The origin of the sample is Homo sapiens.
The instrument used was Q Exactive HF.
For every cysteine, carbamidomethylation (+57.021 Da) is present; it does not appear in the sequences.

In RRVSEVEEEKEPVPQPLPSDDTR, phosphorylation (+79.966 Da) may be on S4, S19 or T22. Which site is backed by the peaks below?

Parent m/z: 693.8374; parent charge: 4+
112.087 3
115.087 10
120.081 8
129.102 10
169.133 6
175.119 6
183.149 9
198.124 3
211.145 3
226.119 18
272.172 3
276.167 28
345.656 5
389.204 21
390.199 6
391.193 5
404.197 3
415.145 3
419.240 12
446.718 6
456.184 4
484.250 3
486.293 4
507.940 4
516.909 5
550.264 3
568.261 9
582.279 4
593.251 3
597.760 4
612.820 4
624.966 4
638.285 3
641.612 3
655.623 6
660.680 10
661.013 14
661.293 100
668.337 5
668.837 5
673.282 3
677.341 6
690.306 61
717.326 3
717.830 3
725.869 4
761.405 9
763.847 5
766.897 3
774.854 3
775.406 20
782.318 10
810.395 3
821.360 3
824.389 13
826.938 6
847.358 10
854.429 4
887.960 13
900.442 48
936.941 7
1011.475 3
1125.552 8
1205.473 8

Compatible with y6++ at 345.656, y6+ at 690.306 and y8+ at 900.442: S4. Not compatible: S19. It is S4, and not T22, that fits y2+ at 276.167, y6+ at 690.306 and y8+ at 900.442. RRVS(ph)EVEEEKEPVPQPLPSDDTR, modified at S4.

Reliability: 99%
Peak annotations: {"112.087": "immonium R-NH3", "175.119": "y1+", "183.149": "int(PL-CO)", "198.124": "int(PQ-CO)", "211.145": "int(PL)", "226.119": "int(PQ)", "276.167": "y2+", "345.656": "y6++", "391.193": "y3+", "404.197": "b6++", "415.145": "int(PSDD)", "484.250": "b8-H3PO4++", "516.909": "b12+++", "582.279": "b14+++", "593.251": "y5+", "597.760": "b9++", "612.820": "y11++", "624.966": "b15+++", "673.282": "y6-NH3+", "677.341": "b11-H3PO4++", "690.306": "y6+", "717.326": "b11-H2O++", "717.830": "b11-H2O++ 13C", "725.869": "y13++", "774.854": "b12++", "775.406": "b13-H3PO4++", "824.389": "b13++", "854.429": "y15++", "887.960": "b15-H3PO4++", "900.442": "y8+", "936.941": "b15++", "1011.475": "y9-NH3+", "1125.552": "y10+"}